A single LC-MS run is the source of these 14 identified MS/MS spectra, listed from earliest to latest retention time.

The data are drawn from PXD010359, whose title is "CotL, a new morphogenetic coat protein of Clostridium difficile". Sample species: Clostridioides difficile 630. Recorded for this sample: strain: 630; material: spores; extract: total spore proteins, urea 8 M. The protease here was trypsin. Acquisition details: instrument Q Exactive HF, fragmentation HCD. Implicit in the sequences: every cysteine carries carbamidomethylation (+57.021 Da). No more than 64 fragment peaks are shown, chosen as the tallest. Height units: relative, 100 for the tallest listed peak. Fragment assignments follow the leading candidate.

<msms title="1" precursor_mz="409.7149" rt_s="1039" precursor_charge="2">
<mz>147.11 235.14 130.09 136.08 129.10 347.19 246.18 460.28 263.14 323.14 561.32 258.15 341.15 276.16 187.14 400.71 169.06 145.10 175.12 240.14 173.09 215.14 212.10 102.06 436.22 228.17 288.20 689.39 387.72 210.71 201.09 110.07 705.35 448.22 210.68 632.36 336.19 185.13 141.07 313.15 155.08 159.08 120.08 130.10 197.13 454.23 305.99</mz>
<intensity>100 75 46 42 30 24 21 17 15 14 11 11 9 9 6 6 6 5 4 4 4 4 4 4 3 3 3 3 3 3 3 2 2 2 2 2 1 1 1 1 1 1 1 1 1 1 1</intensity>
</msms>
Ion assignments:
147.11 → y1 +K
276.16 → y2 +E
347.19 → y3 +A
460.28 → y4 +L
561.32 → y5 +T
632.36 → y6 +A
689.39 → y7 +G
129.10 → y1-H2O
130.09 → y1-NH3
258.15 → y2-H2O
336.19 → y7-H2O^2+
169.06 → b2-H2O
341.15 → b4-H2O
454.23 → b5-H2O
102.06 → a1
159.08 → a2
400.71 → precursor-H2O^2+
145.10 → AT-CO internal
155.08 → AT-H2O internal
173.09 → AT internal
185.13 → LA internal
187.14 → TL-CO internal
197.13 → TL-H2O internal
201.09 → AE internal
215.14 → TL internal
Interpretation: EGATLAEK
Est. probability: 99%
Precursor mass error: -3.5 ppm; Matched intensity: 60%; Bonds covered: 7 of 7; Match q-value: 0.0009; Order taken from the database: none

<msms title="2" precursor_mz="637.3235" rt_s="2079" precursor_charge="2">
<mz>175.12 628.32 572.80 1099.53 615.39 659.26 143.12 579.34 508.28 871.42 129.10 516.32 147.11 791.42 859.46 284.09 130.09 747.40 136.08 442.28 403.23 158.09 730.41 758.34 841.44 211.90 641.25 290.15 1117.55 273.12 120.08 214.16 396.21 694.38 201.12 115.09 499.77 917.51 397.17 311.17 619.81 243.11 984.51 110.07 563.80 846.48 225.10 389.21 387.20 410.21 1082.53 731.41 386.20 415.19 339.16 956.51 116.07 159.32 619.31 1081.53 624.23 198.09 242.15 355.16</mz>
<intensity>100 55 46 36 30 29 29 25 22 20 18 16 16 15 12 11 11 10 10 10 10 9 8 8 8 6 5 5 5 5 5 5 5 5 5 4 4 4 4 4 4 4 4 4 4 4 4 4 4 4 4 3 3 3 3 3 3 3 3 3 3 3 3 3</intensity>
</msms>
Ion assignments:
175.12 → y1 +R
290.15 → y2 +D
403.23 → y3 +L
516.32 → y4 +L
615.39 → y5 +V
730.41 → y6 +D
859.46 → y7 +E
508.28 → y8^2+ +R
572.80 → y9^2+ +E
415.19 → b3 +EER
659.26 → b5 +ED
758.34 → b6 +V
871.42 → b7 +L
984.51 → b8 +L
1099.53 → b9 +D
158.09 → y1-NH3
273.12 → y2-NH3
386.20 → y3-NH3
841.44 → y7-H2O
499.77 → y8-NH3^2+
563.80 → y9-H2O^2+
641.25 → b5-H2O
1081.53 → b9-H2O
387.20 → a3
956.51 → a8
628.32 → precursor-H2O^2+
1082.53 → b9-H2O isotope
Interpretation: EEREDVLLDR
Est. probability: 99%
Precursor mass error: +1.1 ppm; Matched intensity: 64%; Bonds covered: 9 of 9; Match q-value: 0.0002; Order taken from the database: none

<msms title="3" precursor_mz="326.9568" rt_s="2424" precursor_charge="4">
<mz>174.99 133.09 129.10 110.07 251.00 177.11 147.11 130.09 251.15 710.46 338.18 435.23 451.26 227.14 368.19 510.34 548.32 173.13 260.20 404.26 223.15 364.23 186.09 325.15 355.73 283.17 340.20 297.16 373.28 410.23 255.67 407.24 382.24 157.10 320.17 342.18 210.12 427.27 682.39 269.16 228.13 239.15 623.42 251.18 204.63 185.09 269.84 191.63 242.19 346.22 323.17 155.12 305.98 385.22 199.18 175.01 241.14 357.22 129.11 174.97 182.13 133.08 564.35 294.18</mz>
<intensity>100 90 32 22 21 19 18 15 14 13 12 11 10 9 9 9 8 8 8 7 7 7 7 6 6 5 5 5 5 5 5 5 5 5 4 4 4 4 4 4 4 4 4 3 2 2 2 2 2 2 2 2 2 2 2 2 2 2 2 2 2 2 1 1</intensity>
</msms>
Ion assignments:
147.11 → y1 +K
260.20 → y2 +I
373.28 → y3 +I
510.34 → y4 +H
255.67 → y4^2+
623.42 → y5 +L
710.46 → y6 +S
355.73 → y6^2+
404.26 → y7^2+ +P
269.84 → y7^3+
242.19 → b2 +LK
427.27 → b4 +AN
682.39 → b7 +APS
129.10 → y1-H2O
130.09 → y1-NH3
241.14 → b5-NH3^2+
320.17 → SLH-H2O internal
338.18 → SLH internal
364.23 → LHI internal
385.22 → KANA internal
435.23 → PSLH internal
451.26 → SLHI internal
548.32 → PSLHI internal
110.07 → imm(H)
Interpretation: LKANAPSLHIIK
Est. probability: 99%
Precursor mass error: +0.4 ppm; Matched intensity: 36%; Bonds covered: 9 of 11; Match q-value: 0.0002; Order taken from the database: L1-K2, A3-N4

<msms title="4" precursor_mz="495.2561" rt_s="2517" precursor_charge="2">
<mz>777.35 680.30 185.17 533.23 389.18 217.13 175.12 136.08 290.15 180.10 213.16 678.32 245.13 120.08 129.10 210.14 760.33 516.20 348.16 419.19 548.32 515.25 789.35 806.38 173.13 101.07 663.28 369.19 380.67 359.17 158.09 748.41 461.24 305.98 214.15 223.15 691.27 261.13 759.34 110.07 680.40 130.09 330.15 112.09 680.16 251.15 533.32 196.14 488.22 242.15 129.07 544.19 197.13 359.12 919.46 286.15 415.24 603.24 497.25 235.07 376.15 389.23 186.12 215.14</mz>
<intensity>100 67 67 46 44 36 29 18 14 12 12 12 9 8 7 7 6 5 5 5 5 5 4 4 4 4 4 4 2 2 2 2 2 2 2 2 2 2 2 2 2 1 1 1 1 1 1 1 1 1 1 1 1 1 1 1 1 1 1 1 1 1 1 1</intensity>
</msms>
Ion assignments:
175.12 → y1 +R
290.15 → y2 +D
419.19 → y3 +E
533.23 → y4 +N
680.30 → y5 +F
777.35 → y6 +P
389.18 → y6^2+
213.16 → b2 +VI
158.09 → y1-NH3
516.20 → y4-NH3
663.28 → y5-NH3
759.34 → y6-H2O
760.33 → y6-NH3
380.67 → y6-NH3^2+
185.17 → a2
217.13 → PF-CO internal
245.13 → PF internal
359.12 → NED internal
488.22 → PFNE internal
603.24 → PFNED internal
112.09 → imm(R-NH3)
120.08 → imm(F)
Interpretation: VIPFNEDR
Est. probability: 99%
Precursor mass error: -0.1 ppm; Matched intensity: 78%; Bonds covered: 6 of 7; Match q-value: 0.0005; Order taken from the database: V1-I2

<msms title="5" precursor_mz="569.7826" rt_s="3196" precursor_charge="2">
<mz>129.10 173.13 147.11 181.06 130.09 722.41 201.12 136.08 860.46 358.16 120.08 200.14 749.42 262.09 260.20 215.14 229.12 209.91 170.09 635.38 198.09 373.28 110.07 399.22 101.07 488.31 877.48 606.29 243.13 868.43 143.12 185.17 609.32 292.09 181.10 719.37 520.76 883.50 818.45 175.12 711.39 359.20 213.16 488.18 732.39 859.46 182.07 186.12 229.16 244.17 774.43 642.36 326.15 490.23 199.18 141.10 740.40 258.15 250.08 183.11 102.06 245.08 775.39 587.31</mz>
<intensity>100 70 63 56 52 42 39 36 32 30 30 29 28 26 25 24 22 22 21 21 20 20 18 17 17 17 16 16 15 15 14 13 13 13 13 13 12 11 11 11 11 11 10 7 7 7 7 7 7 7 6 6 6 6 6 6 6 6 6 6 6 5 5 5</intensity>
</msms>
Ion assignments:
147.11 → y1 +K
260.20 → y2 +L
373.28 → y3 +L
488.31 → y4 +D
635.38 → y5 +F
749.42 → y6 +N
877.48 → y7 +Q
262.09 → b2 +NM[Oxidation]
129.10 → y1-H2O
130.09 → y1-NH3
732.39 → y6-NH3
859.46 → y7-H2O
860.46 → y7-NH3
198.09 → b2-CH4SO
326.15 → b3-CH4SO
490.23 → NFDL internal
101.07 → imm(Q)
120.08 → imm(F)
Interpretation: NM[Oxidation]QNFDLLK
Est. probability: 99%
Precursor mass error: +1.6 ppm; Matched intensity: 40%; Bonds covered: 7 of 8; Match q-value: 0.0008; Order taken from the database: N1-M2

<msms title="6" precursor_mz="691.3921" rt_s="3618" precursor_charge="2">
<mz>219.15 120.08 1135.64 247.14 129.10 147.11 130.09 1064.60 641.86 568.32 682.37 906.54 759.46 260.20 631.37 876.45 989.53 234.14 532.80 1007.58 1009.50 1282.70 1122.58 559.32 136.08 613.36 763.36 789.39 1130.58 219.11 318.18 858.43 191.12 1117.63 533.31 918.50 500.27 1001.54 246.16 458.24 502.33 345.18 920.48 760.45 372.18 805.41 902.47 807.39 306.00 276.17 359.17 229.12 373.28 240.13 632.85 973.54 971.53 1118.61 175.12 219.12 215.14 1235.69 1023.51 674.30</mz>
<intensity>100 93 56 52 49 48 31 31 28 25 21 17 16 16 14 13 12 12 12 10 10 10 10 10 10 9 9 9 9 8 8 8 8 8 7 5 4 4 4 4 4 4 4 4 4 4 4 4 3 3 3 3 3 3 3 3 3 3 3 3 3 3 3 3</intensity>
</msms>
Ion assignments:
147.11 → y1 +K
260.20 → y2 +L
373.28 → y3 +L
502.33 → y4 +E
631.37 → y5 +E
759.46 → y6 +K
906.54 → y7 +F
1007.58 → y8 +T
1064.60 → y9 +G
532.80 → y9^2+
1135.64 → y10 +A
568.32 → y10^2+
1282.70 → y11 +F
641.86 → y11^2+
247.14 → b2 +VF
318.18 → b3 +A
1009.50 → b9
1122.58 → b10 +L
129.10 → y1-H2O
130.09 → y1-NH3
613.36 → y5-H2O
1117.63 → y10-H2O
1118.61 → y10-NH3
559.32 → y10-H2O^2+
632.85 → y11-H2O^2+
458.24 → b5-H2O
219.15 → a2
191.12 → FA-CO internal
219.11 → FA internal
276.17 → FK internal
372.18 → EEL internal
500.27 → KEEL internal
120.08 → imm(F)
Interpretation: VFAGTFKEELLK
Est. probability: 99%
Precursor mass error: +3.1 ppm; Matched intensity: 80%; Bonds covered: 11 of 11; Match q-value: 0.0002; Order taken from the database: none

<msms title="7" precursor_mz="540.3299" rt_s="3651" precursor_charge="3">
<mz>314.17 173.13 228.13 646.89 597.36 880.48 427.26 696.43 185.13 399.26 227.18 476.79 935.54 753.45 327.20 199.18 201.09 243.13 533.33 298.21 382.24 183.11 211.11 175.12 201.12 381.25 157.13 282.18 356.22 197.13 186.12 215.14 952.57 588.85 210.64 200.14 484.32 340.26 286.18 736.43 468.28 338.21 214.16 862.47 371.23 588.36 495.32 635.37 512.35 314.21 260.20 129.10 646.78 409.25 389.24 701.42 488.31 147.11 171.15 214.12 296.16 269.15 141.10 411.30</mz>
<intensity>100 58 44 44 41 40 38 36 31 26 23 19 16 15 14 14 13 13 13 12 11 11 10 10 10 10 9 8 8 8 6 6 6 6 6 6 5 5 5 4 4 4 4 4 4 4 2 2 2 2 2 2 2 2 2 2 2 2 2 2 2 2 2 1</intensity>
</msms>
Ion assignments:
175.12 → y1 +R
484.32 → y4 +PVI
952.57 → y8
476.79 → y8^2+
533.33 → y9^2+ +I
597.36 → y10^2+ +Q
646.89 → y11^2+ +V
696.43 → y12^2+ +V
753.45 → y13^2+ +N
228.13 → b2 +LN
327.20 → b3 +V
935.54 → y8-NH3
468.28 → y8-NH3^2+
588.36 → y10-H2O^2+
588.85 → y10-NH3^2+
211.11 → b2-NH3
409.25 → b4-NH3
200.14 → a2
Interpretation: LNVVQIPTNRPVIR
Est. probability: 99%
Precursor mass error: +0.0 ppm; Matched intensity: 36%; Bonds covered: 8 of 13; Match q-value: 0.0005; Order taken from the database: P7-R10, P11-I13
Likely interfering peptide: SLGSTFVEIK, charge 2, m/z 540.80; its peaks: y1 147.11, b2 201.12, y2 260.20, y3 389.24, y4 488.31, y5 635.37, y6 736.43, y8 880.48

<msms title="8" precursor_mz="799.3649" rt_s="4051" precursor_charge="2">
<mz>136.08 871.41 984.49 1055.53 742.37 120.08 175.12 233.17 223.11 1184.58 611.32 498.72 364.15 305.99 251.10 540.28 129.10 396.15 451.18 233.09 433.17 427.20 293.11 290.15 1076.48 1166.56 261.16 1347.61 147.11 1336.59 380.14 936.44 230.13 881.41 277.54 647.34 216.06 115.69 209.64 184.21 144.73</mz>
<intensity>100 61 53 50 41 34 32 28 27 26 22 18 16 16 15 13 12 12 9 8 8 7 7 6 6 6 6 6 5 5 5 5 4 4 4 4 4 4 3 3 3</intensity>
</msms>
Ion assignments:
175.12 → y1 +R
290.15 → y2 +D
427.20 → y3 +H
540.28 → y4 +L
611.32 → y5 +A
742.37 → y6 +M
871.41 → y7 +E
984.49 → y8 +L
1055.53 → y9 +A
1184.58 → y10 +E
251.10 → b2 +YS
1166.56 → y10-H2O
233.09 → b2-H2O
396.15 → b3-H2O
223.11 → a2
293.11 → YE internal
364.15 → YEA internal
380.14 → SYE internal
451.18 → SYEA internal
136.08 → imm(Y)
Interpretation: YSYEALEMALHDR
Est. probability: 90%
Precursor mass error: -5.6 ppm; Matched intensity: 74%; Bonds covered: 11 of 12; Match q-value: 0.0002; Order taken from the database: Y1-S2

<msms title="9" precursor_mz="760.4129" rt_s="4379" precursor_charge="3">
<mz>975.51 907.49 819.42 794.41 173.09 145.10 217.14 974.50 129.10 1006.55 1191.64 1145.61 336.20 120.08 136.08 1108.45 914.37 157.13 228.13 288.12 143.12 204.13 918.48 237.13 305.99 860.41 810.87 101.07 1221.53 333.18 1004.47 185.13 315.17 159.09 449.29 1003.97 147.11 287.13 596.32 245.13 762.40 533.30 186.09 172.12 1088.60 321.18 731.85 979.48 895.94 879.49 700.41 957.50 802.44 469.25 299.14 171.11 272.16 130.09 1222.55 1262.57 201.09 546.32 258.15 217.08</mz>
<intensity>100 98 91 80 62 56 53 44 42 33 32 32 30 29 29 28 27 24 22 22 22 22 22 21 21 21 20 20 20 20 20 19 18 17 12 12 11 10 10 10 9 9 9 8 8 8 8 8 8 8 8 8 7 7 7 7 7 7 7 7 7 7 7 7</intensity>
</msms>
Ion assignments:
147.11 → y1 +K
204.13 → y2 +G
333.18 → y3 +E
533.30 → y5 +TV
762.40 → y7 +TQ
819.42 → y8 +G
918.48 → y9 +V
975.51 → y10 +G
1088.60 → y11 +I
1145.61 → y12 +G
237.13 → b2 +VH
336.20 → b3 +V
449.29 → b4 +I
794.41 → b7 +SEE
907.49 → b8 +I
1006.55 → b9 +V
1191.64 → b11 +QG
596.32 → b11^2+
129.10 → y1-H2O
130.09 → y1-NH3
315.17 → y3-H2O
258.15 → y5-H2O^2+
957.50 → y10-H2O
143.12 → GI-CO internal
171.11 → GI internal
186.09 → QG internal
217.08 → SE internal
228.13 → VQ internal
287.13 → GTQ internal
101.07 → imm(Q)
Interpretation: VHVISEEIVQGIGVGTQTVEGK
Est. probability: 99%
Precursor mass error: -0.0 ppm; Matched intensity: 56%; Bonds covered: 16 of 21; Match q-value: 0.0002; Order taken from the database: V1-H2, S5-E7, T16-Q17, T18-V19

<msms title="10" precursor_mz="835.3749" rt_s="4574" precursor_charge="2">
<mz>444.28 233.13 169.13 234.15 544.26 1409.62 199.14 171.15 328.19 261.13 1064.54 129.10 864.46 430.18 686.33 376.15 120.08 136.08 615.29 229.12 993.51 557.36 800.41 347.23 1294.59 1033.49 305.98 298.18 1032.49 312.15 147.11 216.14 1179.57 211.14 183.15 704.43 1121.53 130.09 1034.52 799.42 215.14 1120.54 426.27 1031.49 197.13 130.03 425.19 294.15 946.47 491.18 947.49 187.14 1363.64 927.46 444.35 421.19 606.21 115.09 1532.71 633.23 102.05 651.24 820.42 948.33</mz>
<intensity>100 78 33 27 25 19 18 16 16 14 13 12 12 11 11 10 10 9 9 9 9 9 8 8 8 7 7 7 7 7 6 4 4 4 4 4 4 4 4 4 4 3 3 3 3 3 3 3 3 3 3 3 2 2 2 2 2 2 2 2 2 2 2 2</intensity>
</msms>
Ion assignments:
147.11 → y1 +K
234.15 → y2 +S
347.23 → y3 +L
444.28 → y4 +P
557.36 → y5 +L
704.43 → y6 +F
864.46 → y7 +C
993.51 → y8 +E
1064.54 → y9 +A
1179.57 → y10 +D
1294.59 → y11 +D
1409.62 → y12 +D
261.13 → b2 +M[Oxidation]I
376.15 → b3 +D
491.18 → b4 +D
606.21 → b5 +D
129.10 → y1-H2O
130.09 → y1-NH3
216.14 → y2-H2O
426.27 → y4-H2O
197.13 → b2-CH4SO
312.15 → b3-CH4SO
233.13 → a2
183.15 → LP-CO internal
211.14 → LP internal
229.12 → ID internal
298.18 → PLS internal
421.19 → CFL internal
102.05 → imm(E)
120.08 → imm(F)
Interpretation: M[Oxidation]IDDDAECFLPLSK
Est. probability: 99%
Precursor mass error: -1.4 ppm; Matched intensity: 63%; Bonds covered: 12 of 13; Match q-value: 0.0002; Order taken from the database: M1-I2

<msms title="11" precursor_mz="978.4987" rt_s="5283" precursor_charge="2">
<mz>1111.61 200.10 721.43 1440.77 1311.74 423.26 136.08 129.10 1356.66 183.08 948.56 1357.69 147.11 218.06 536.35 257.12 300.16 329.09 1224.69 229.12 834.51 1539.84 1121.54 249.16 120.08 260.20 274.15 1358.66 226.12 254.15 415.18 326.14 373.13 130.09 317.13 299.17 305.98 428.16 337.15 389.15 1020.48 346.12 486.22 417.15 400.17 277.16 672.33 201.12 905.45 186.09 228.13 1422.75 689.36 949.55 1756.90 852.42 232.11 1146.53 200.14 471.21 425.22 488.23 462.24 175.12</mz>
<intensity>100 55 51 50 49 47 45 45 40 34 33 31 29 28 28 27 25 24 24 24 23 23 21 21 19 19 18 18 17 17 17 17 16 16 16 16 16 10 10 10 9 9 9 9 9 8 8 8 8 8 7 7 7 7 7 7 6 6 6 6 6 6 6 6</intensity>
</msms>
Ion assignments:
147.11 → y1 +K
260.20 → y2 +L
423.26 → y3 +Y
536.35 → y4 +I
721.43 → y6 +GQ
834.51 → y7 +L
948.56 → y8 +N
1111.61 → y9 +Y
1224.69 → y10 +I
1311.74 → y11 +S
1440.77 → y12 +E
1539.84 → y13 +V
1756.90 → y15 +GC
200.10 → b2 +AQ
257.12 → b3 +G
417.15 → b4 +C
129.10 → y1-H2O
130.09 → y1-NH3
1422.75 → y12-H2O
183.08 → b2-NH3
186.09 → QG internal
200.14 → NL-CO internal
201.12 → SI internal
218.06 → GC internal
228.13 → NL internal
229.12 → VE internal
249.16 → IY-CO internal
277.16 → IY internal
299.17 → LGQ internal
317.13 → GCV internal
346.12 → QGC internal
462.24 → GQIY internal
136.08 → imm(Y)
Interpretation: AQGCVESIYNLGQIYLK
Est. probability: 99%
Precursor mass error: +0.3 ppm; Matched intensity: 67%; Bonds covered: 14 of 16; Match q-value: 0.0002; Order taken from the database: A1-Q2, G12-Q13
Likely interfering peptide: ADIDALPITEELNYSYK, charge 2, m/z 977.99; its peaks: b3 300.16, b4 415.18, b5 486.22, y9 1146.53, y11 1356.66

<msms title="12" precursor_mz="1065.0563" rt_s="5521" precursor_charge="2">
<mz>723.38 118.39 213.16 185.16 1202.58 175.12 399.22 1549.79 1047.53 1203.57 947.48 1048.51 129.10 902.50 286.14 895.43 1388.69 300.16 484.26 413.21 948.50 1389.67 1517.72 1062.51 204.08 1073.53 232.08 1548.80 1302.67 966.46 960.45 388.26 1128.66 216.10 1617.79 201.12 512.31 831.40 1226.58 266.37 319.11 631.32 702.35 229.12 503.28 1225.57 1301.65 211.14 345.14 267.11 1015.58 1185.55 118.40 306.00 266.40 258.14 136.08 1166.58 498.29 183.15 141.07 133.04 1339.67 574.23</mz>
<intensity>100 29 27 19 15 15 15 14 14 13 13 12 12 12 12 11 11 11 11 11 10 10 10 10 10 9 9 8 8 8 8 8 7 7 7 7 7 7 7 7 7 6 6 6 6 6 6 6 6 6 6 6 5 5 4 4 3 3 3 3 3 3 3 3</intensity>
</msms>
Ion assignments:
388.26 → y4
503.28 → y5 +D
902.50 → y9
1015.58 → y10 +L
1128.66 → y11 +L
229.12 → b2 +EV
129.10 → y1-H2O
947.48 → b18-H2O^2+
201.12 → a2
133.04 → imm(C(cam))
Interpretation: EVDAELCAILLGKDVDGLAK
Est. probability: 90%
Precursor mass error: -4.9 ppm; Matched intensity: 12%; Bonds covered: 6 of 19; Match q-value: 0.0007; Order taken from the database: E1-V2, D3-I9, G12-V15, G17-K20

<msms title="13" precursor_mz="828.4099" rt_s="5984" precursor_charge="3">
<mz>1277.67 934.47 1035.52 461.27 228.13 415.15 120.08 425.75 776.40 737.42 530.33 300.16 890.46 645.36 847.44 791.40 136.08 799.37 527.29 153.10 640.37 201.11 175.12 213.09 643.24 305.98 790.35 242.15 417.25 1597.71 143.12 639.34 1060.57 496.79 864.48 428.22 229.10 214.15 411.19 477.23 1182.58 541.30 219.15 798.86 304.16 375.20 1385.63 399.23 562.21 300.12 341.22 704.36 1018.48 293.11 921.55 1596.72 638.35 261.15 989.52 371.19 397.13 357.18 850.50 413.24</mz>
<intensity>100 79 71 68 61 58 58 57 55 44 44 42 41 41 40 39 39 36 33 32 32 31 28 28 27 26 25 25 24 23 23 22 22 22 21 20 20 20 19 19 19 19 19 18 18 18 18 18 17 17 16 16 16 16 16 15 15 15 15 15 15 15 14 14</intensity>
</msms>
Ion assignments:
261.15 → y2 +NK
477.23 → y4 +SE
791.40 → y7 +SNL
890.46 → y8 +V
989.52 → y9 +V
1060.57 → y10 +A
375.20 → b3 +FVQ
704.36 → b6 +IES
1018.48 → b9 +AQD
219.15 → a2
120.08 → imm(F)
136.08 → imm(Y)
Interpretation: FVQIESAQDLYEAVVSNLSENK
Est. probability: 90%
Precursor mass error: -6.0 ppm; Matched intensity: 17%; Bonds covered: 9 of 21; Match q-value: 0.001; Order taken from the database: F1-Q3, I4-S6, A7-D9, L10-E12, S16-L18, S19-E20, N21-K22

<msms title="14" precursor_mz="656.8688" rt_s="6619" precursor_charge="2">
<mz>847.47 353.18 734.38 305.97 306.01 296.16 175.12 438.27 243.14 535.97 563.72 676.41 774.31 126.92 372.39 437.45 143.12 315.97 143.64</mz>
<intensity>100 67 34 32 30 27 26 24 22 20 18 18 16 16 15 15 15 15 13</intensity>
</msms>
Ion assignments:
175.12 → y1 +R
734.38 → y6
847.47 → y7 +L
296.16 → b3 +[Gln->pyro-Glu]-QAL
353.18 → b4 +G
Interpretation: [Gln->pyro-Glu]-QALGILSILMDR
Est. probability: 90%
Precursor mass error: +0.8 ppm; Matched intensity: 49%; Bonds covered: 5 of 11; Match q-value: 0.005; Order taken from the database: Q1-L3, S7-D11